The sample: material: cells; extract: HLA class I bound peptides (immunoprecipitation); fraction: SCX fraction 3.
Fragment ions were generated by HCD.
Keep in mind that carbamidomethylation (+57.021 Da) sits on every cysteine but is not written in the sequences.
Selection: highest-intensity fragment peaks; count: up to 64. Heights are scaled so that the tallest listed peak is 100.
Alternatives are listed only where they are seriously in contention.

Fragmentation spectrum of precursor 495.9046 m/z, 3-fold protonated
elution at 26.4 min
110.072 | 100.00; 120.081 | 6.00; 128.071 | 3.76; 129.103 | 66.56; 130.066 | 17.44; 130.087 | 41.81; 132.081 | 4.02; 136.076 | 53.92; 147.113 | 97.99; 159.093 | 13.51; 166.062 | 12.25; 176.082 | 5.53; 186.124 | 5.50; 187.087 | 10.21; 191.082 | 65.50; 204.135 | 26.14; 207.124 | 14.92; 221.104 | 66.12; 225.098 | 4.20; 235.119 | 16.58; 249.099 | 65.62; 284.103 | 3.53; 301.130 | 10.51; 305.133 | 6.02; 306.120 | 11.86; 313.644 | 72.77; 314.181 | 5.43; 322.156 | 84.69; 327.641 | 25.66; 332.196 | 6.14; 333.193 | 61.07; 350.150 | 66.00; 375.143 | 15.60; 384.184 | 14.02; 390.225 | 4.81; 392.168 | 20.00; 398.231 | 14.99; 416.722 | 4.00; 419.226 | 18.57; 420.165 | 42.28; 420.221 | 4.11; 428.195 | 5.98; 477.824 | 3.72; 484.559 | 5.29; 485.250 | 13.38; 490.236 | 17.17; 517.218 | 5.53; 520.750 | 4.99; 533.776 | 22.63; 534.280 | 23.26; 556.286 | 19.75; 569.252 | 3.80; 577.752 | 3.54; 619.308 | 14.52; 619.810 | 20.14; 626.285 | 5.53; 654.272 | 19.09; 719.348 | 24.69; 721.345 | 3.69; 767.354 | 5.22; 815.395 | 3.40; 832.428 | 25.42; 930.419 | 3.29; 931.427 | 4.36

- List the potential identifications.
  - [-17.0265]-QHGNPHLYHSQGK - 0.99

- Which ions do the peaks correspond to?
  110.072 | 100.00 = Imm-H; 120.081 | 6.00 = ?; 128.071 | 3.76 = ?; 129.103 | 66.56 = y1-H2O; 130.066 | 17.44 = ?; 130.087 | 41.81 = y1-NH3; 132.081 | 4.02 = ?; 136.076 | 53.92 = Imm-Y; 147.113 | 97.99 = y1; 159.093 | 13.51 = ?; 166.062 | 12.25 = ?; 176.082 | 5.53 = ?; 186.124 | 5.50 = y2-H2O; 187.087 | 10.21 = ?; 191.082 | 65.50 = ?; 204.135 | 26.14 = y2; 207.124 | 14.92 = PH-CO internal; 221.104 | 66.12 = a2; 225.098 | 4.20 = HS internal; 235.119 | 16.58 = PH internal; 249.099 | 65.62 = b2; 284.103 | 3.53 = ?; 301.130 | 10.51 = YH internal; 305.133 | 6.02 = ?; 306.120 | 11.86 = b3; 313.644 | 72.77 = ?; 314.181 | 5.43 = y3-H2O; 322.156 | 84.69 = ?; 327.641 | 25.66 = b6²⁺; 332.196 | 6.14 = y3; 333.193 | 61.07 = ?; 350.150 | 66.00 = ?; 375.143 | 15.60 = ?; 384.184 | 14.02 = b7²⁺; 390.225 | 4.81 = ?; 392.168 | 20.00 = a4; 398.231 | 14.99 = ?; 416.722 | 4.00 = y7²⁺; 419.226 | 18.57 = y4; 420.165 | 42.28 = b4; 420.221 | 4.11 = ?; 428.195 | 5.98 = ?; 477.824 | 3.72 = ?; 484.559 | 5.29 = ?; 485.250 | 13.38 = y8²⁺; 490.236 | 17.17 = precursor-NH3³⁺; 517.218 | 5.53 = b5; 520.750 | 4.99 = ?; 533.776 | 22.63 = y9²⁺; 534.280 | 23.26 = y9²⁺+i; 556.286 | 19.75 = y5; 569.252 | 3.80 = b10-NH3²⁺; 577.752 | 3.54 = b10²⁺; 619.308 | 14.52 = y11²⁺; 619.810 | 20.14 = y11²⁺+i; 626.285 | 5.53 = a6; 654.272 | 19.09 = b6; 719.348 | 24.69 = y6; 721.345 | 3.69 = ?; 767.354 | 5.22 = b7; 815.395 | 3.40 = y7-NH3; 832.428 | 25.42 = y7; 930.419 | 3.29 = b8; 931.427 | 4.36 = ?

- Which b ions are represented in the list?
  b2, b3, b4, b5, b6, b7, b8 and b10.